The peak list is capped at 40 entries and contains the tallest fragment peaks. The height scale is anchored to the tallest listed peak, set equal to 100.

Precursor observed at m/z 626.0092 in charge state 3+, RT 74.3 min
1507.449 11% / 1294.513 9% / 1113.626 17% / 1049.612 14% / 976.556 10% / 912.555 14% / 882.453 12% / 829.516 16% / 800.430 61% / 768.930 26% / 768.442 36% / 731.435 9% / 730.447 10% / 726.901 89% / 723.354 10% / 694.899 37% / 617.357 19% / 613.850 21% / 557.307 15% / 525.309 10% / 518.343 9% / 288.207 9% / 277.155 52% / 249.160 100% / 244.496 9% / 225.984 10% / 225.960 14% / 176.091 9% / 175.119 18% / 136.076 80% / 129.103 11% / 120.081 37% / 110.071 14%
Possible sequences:
#1 LYFPELHM[Oxidation]VLLESLR 99%
Chemical formula: C88H138N20O23S
Mass error: +5.0 ppm
Share of listed intensity explained: 81%
Residues whose order the peaks leave open: L1-Y2, P4-E5, L11-S13
Peak assignments:
| m/z | ion |
|---|---|
| 110.071 | immonium H |
| 120.081 | immonium F |
| 136.076 | immonium Y |
| 175.119 | y(1) |
| 249.160 | a(2) |
| 277.155 | b(2) |
| 288.207 | y(2) |
| 525.309 | y(9)-CH4SO++ |
| 557.307 | y(9)++ |
| 613.850 | y(10)++ |
| 617.357 | y(5) |
| 694.899 | y(12)-CH4SO++ |
| 723.354 | int PELHM[Oxidation]V |
| 726.901 | y(12)++ |
| 730.447 | y(6) |
| 800.430 | y(13)++ |
| 829.516 | y(7) |
| 882.453 | b(7)-H2O |
| 912.555 | y(8)-CH4SO |
| 976.556 | y(8) |
| 1049.612 | y(9)-CH4SO |
| 1113.626 | y(9) |

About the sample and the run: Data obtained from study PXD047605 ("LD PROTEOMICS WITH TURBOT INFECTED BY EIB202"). In terms of species, the sample is from Scophthalmus maximus. The sample: material: liver lipid droplets; time: 48 hours post-injection; treatment: PBS injection (control). The protease used was trypsin. Spectra were acquired by HCD fragmentation; the instrument was Q Exactive HF.